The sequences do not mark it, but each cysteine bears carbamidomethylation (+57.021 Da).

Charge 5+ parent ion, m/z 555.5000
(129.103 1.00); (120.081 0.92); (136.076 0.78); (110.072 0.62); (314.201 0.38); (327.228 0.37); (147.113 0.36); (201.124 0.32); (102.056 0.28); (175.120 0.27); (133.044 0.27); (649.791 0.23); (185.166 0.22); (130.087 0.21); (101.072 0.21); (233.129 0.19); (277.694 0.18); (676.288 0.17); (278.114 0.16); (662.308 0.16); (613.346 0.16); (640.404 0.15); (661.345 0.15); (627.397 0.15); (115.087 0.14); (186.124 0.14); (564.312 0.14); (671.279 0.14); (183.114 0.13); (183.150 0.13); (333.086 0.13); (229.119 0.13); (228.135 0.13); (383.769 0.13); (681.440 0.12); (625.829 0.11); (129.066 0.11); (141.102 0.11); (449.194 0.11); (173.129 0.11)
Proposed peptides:
#1 SRKPLVLCGDLNVAHEEIDLRNPK: 0.60
Neutral mass: 2772.464 Da
Peak annotations:
y1: 147.113
y5: 627.397
y5²⁺: 314.201
y10²⁺: 625.829
y11²⁺: 661.345
b6: 681.440
y1-H2O: 129.103
y1-NH3: 130.087
int(CGD): 333.086
E immonium: 102.056
H immonium: 110.072
C(cam) immonium: 133.044

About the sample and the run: Sampled organism(s): Homo sapiens. Recorded for this sample: material: peripheral blood mononuclear cells; treatment: inflammatory stimulation; extract: nuclear proteins; method: Q Exactive LC-MS/MS. Peptides were fragmented with HCD.